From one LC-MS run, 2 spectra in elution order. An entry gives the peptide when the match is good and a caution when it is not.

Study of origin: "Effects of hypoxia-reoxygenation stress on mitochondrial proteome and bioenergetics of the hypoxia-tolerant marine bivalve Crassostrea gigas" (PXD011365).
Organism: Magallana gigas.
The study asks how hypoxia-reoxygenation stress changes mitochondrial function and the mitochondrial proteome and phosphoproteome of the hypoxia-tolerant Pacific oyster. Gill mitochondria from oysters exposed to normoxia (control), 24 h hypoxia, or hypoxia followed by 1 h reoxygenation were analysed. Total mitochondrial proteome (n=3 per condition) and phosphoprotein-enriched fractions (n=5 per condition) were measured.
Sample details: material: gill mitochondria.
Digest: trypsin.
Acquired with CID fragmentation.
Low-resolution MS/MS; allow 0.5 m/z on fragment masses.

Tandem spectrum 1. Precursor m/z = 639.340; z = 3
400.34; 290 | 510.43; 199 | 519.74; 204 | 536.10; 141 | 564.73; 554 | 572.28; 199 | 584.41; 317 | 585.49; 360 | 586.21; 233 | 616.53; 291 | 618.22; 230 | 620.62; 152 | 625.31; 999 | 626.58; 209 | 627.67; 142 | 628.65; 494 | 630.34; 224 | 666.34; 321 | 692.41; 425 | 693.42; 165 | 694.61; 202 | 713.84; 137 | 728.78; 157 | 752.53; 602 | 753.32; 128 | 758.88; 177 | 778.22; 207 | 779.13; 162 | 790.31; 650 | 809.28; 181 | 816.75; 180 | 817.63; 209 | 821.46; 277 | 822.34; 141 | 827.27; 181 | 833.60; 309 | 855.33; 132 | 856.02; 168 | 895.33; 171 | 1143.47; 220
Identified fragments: 400.34 y4+ | 536.10 y11++ | 572.28 b10-H2O++ | 585.49 y6+ | 625.31 y7-NH3+ | 666.34 b12++ | 758.88 b14++
Best hit: [Acetyl]-GKPQVFFDISIGGQPAGR
ID confidence: 60%
Neutral mass: 1914.998 Da

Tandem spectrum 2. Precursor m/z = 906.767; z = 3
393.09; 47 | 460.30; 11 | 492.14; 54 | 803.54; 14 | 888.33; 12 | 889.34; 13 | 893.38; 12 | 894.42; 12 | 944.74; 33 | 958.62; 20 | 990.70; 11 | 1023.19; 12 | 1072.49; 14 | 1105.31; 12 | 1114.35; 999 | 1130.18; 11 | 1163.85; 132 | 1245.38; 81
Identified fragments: 393.09 b3+ | 492.14 b4+ | 944.74 y16++ | 1114.35 y19++ | 1163.85 y20++ | 1245.38 y21++
Best hit: DNYVPEISYIDQHDIIEVDPDTK
ID confidence: 90%
Neutral mass: 2717.279 Da